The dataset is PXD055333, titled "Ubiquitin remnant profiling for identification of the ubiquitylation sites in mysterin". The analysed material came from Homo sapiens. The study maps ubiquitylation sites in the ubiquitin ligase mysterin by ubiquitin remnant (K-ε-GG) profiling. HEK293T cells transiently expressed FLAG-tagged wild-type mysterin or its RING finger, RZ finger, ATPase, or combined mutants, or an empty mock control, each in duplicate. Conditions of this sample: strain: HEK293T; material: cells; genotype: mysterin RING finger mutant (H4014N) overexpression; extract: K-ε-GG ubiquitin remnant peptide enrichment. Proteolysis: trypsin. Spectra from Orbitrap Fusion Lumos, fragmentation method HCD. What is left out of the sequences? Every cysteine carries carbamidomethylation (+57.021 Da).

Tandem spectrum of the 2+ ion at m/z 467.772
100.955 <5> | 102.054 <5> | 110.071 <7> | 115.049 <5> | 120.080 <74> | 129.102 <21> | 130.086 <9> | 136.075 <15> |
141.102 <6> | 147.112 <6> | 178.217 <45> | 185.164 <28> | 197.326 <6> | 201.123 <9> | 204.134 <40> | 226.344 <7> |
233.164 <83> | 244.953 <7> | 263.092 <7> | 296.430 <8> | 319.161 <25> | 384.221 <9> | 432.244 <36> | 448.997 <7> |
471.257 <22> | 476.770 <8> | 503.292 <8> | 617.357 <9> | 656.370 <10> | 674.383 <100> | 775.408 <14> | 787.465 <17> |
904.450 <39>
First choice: FIK(gg)IDGK - tentative; or FLK(gg)IDGK - tentative
The sequence fits with Ile and with Leu.
Neutral mass: 933.529 Da
Peak annotations for the leading candidate: 120.080 = F immonium; 129.102 = y1-H2O; 130.086 = y1-NH3; 147.112 = y1; 204.134 = y2; 233.164 = a2; 319.161 = y3; 432.244 = y4; 471.257 = int(K(gg)ID); 503.292 = b3; 656.370 = y5-H2O; 674.383 = y5; 787.465 = y6